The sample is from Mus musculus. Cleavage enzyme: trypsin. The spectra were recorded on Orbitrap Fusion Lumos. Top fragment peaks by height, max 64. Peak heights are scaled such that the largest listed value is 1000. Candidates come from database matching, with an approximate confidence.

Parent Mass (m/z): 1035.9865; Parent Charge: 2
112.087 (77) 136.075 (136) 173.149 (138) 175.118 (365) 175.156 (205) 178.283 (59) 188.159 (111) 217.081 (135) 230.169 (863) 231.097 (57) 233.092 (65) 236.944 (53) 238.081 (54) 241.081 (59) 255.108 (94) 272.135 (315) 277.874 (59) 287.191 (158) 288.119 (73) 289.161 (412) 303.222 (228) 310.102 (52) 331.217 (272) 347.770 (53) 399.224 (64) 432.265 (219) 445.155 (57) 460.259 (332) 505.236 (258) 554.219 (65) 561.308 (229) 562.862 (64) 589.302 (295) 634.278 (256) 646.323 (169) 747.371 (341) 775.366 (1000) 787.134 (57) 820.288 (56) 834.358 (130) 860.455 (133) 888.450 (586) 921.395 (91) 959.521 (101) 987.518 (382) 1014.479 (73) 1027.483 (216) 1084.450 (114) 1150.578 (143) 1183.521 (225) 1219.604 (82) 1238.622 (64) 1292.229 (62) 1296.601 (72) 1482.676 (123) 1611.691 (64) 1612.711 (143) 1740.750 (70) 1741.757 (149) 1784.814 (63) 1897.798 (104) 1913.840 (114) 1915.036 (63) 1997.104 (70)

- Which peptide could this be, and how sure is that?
  [TMT6plex]-TEEGEIVYSAEESENR (99%)

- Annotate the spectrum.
  175.12 (y1) | 289.16 (y2) | 505.24 (y4) | 634.28 (y5) | 834.36 (y7) | 921.40 (y8) | 1084.45 (y9) | 1183.52 (y10) | 1296.60 (y11) | 1482.68 (y13) | 1740.75 (y15) | 331.22 (b1) | 460.26 (b2) | 589.30 (b3) | 646.32 (b4) | 775.37 (b5) | 888.45 (b6) | 987.52 (b7) | 1150.58 (b8) | 272.14 (y2-NH3) | 1219.60 (b9-H2O) | 303.22 (a1) | 432.27 (a2) | 561.31 (a3) | 747.37 (a5) | 860.46 (a6) | 959.52 (a7) | 217.08 (int. ES) | 288.12 (int. SAE) | 399.22 (int. GEIV) | 445.16 (int. EEGE) | 112.09 (Imm-R-NH3) | 136.08 (Imm-Y) | 230.17 (tag ion)

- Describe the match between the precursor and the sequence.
  Error in ppm: -0.4 (calculated m/z 1035.9869).

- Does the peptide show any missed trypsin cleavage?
  Count: 0.

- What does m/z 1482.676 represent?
  m/z 1482.676 is labelled y13, which refers to the last 13 residues (GEIVYSAEESENR), charge 1+.